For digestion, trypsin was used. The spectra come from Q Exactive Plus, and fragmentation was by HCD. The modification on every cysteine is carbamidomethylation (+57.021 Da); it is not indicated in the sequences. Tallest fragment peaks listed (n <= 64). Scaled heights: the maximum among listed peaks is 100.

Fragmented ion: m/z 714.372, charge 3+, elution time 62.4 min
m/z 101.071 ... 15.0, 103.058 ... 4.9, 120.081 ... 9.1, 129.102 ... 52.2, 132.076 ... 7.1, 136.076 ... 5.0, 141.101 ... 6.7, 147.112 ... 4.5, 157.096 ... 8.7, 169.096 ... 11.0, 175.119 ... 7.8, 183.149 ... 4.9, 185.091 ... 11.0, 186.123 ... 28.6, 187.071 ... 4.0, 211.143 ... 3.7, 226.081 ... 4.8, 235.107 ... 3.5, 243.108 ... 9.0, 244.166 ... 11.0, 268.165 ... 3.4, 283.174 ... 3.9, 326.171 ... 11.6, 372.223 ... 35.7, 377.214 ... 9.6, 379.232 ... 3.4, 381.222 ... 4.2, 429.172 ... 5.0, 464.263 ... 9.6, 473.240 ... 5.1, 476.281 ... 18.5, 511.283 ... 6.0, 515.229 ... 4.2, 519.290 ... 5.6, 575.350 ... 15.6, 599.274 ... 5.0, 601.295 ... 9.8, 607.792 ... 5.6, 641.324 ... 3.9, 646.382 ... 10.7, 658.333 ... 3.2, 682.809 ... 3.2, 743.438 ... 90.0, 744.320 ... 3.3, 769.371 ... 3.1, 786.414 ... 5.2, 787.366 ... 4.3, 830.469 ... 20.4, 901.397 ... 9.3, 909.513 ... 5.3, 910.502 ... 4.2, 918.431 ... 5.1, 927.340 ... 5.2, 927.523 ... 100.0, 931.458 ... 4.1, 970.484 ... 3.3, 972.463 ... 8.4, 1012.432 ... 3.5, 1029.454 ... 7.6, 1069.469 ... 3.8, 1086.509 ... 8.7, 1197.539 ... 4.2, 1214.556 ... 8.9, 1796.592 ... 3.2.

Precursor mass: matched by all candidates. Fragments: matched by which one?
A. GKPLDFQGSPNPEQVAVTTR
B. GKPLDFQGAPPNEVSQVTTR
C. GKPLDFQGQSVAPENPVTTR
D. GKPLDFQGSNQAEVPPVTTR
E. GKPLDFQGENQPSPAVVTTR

E

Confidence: 99%
Assigned peaks: 101.071 Q immonium, 120.081 F immonium, 157.096 internal PS-CO, 169.096 b2-NH3+, 175.119 y1+, 183.149 internal PL-CO, 185.091 internal PS, 186.123 b2+, 187.071 internal GE, 211.143 internal PL, 243.108 internal NQ, 268.165 internal PAV, 283.174 b3+, 326.171 internal PLD, 372.223 y7++, 377.214 y3+, 379.232 b4-NH3+, 429.172 internal QGEN, 464.263 y9++, 473.240 internal PLDF, 476.281 y4+, 511.283 b5+, 519.290 y10-H2O++, 575.350 y5+, 599.274 b11-NH3++, 601.295 internal PLDFQ, 607.792 b11++, 641.324 b6-NH3+, 646.382 y6+, 743.438 y7+, 786.414 b7+, 830.469 y8+, 909.513 y9-H2O+, 910.502 y9-NH3+, 927.523 y9+, 972.463 b9+, 1086.509 b10+, 1197.539 b11-NH3+, 1214.556 b11+